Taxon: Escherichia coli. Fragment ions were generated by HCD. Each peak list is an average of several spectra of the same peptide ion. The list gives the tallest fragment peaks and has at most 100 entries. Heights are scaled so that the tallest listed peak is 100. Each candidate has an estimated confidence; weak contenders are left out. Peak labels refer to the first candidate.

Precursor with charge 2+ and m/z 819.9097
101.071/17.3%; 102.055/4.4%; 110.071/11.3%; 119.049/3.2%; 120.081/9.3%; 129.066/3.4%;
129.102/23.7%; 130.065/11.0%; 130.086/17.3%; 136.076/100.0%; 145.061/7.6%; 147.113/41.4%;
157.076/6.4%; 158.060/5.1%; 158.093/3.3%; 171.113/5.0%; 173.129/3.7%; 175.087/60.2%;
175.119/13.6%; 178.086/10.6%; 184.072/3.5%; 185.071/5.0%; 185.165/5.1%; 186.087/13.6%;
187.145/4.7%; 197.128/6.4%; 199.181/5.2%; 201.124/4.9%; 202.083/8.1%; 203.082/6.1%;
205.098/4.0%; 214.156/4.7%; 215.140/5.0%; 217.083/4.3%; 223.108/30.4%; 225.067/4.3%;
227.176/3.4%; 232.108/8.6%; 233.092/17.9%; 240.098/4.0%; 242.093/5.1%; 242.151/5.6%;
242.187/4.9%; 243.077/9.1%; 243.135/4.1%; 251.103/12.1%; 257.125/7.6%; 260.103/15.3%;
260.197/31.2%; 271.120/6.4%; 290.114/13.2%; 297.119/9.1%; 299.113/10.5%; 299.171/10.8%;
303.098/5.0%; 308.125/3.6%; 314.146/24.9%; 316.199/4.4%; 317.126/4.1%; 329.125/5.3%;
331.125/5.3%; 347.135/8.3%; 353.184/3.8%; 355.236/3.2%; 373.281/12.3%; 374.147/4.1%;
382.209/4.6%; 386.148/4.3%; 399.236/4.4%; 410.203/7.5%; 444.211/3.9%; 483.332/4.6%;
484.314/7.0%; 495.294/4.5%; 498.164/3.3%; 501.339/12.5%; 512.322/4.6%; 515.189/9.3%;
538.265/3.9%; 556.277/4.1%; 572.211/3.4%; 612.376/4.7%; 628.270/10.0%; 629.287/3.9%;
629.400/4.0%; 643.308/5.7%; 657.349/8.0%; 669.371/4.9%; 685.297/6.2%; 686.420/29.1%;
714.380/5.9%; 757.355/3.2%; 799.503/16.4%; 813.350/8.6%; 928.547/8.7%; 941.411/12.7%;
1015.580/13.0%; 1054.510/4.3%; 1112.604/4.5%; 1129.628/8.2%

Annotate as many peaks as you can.
147.113 [y1 +K], 260.197 [y2 +L], 373.281 [y3 +I], 501.339 [y4 +Q], 629.400 [y5 +Q], 686.420 [y6 +G], 799.503 [y7 +L], 928.547 [y8 +E], 1015.580 [y9 +S], 1129.628 [y10 +N], 251.103 [b2 +YS], 129.102 [y1-H2O], 130.086 [y1-NH3], 242.187 [y2-H2O], 483.332 [y4-H2O], 484.314 [y4-NH3], 612.376 [y5-NH3], 1112.604 [y10-NH3], 233.092 [b2-H2O], 223.108 [a2], 299.171 [internal LGQ], 314.146 [internal GQQ], 329.125 [internal SG[+15.9949]W-H2O], 331.125 [internal NSE], 347.135 [internal SG[+15.9949]W], 355.236 [internal QIL], 374.147 [internal G[+15.9949]WN], 444.211 [internal NSEL], 101.071 [Imm-Q], 102.055 [Imm-E], 136.076 [Imm-Y]

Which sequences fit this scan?
YSG[+15.9949]WNSELGQQILK (0.99)

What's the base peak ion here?
mz=136.076; ion=Imm-Y; description=the immonium ion of tyrosine